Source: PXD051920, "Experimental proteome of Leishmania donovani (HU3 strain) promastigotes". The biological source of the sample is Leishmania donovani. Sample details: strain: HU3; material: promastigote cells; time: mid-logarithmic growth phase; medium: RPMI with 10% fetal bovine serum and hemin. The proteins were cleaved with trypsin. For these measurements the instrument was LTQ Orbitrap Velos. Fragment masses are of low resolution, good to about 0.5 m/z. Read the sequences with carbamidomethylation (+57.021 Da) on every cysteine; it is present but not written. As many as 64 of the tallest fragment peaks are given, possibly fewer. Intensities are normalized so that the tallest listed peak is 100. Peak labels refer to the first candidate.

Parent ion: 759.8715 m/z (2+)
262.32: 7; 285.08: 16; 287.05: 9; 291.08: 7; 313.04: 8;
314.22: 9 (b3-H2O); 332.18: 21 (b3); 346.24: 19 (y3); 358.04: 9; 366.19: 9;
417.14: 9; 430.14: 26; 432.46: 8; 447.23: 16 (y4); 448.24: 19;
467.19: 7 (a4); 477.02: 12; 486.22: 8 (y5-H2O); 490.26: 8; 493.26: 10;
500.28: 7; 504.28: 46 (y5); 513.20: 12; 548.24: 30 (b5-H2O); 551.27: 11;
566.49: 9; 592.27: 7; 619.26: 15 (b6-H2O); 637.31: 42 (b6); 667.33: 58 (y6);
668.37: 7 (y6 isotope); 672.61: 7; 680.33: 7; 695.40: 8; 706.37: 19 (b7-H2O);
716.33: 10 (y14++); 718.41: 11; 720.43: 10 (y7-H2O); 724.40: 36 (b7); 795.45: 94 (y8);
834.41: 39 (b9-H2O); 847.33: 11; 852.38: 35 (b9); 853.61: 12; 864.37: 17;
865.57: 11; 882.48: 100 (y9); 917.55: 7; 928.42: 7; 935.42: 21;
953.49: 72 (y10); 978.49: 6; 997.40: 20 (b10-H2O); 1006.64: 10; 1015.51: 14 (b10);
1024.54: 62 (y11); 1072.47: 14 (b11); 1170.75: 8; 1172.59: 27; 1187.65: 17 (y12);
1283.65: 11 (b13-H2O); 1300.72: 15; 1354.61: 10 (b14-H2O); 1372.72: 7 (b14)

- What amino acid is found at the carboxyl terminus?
  K = lysine.

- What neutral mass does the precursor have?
  In daltons, 1517.728, from (m/z − 1.00728) × 2.

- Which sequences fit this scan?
  SLMYAASGAYGTQAK
Est. probability: 0.99
Other candidates: none in contention

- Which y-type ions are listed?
  y3, y4, y5, y6, y8, y9, y10, y11, y12 and y14.